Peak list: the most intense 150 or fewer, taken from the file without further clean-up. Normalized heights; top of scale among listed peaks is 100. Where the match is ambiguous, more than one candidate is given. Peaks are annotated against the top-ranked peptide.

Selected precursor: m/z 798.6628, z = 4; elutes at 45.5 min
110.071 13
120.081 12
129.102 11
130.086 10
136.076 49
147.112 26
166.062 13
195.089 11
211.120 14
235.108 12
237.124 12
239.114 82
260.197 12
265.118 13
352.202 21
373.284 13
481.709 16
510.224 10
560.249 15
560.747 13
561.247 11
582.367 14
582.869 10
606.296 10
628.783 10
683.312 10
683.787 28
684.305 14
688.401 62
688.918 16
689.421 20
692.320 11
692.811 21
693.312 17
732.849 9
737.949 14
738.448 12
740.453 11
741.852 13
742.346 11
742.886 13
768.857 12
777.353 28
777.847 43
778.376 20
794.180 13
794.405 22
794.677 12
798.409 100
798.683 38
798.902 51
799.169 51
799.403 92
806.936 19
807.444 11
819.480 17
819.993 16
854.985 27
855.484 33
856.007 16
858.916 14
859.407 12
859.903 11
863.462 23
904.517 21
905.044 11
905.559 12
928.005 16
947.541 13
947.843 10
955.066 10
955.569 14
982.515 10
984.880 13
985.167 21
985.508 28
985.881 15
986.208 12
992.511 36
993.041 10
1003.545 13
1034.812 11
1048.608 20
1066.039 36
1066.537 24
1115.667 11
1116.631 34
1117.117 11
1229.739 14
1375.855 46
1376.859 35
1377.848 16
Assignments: 147.112: y1 +K | 260.197: y2 +I | 373.284: y3 +L | 582.367: y10²⁺ | 688.401: y12²⁺ +PD | 737.949: y13²⁺ +V | 819.480: y14²⁺ +Y | 854.985: y15²⁺ +A | 904.517: y16²⁺ +V | 239.114: b2 +TH | 352.202: b3 +I | 560.249: b10²⁺ | 777.353: b14²⁺ | 129.102: y1-H2O | 130.086: y1-NH3 | 683.787: b12-NH3²⁺ | 211.120: a2 | 798.409: parent⁴⁺ | 110.071: H immonium | 136.076: Y immonium | 560.747: b10²⁺ M+1 | 561.247: b10²⁺ M+2 | 582.869: y10²⁺ M+1 | 738.448: y13²⁺ M+1 | 855.484: y15²⁺ M+1
Putative peptide: THIQDNHDGTYTVAYVPDVTGRYTILIK selected as M+1
Probability: 0.90
Mods: none
Elemental formula: C143H220N38O45
Monoisotopic mass: 3189.6095 Da
Neutral mass: 3190.622 Da (M+1 peak)

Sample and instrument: Species sampled: Homo sapiens. The digest was prepared with trypsin. The method of fragmentation was HCD.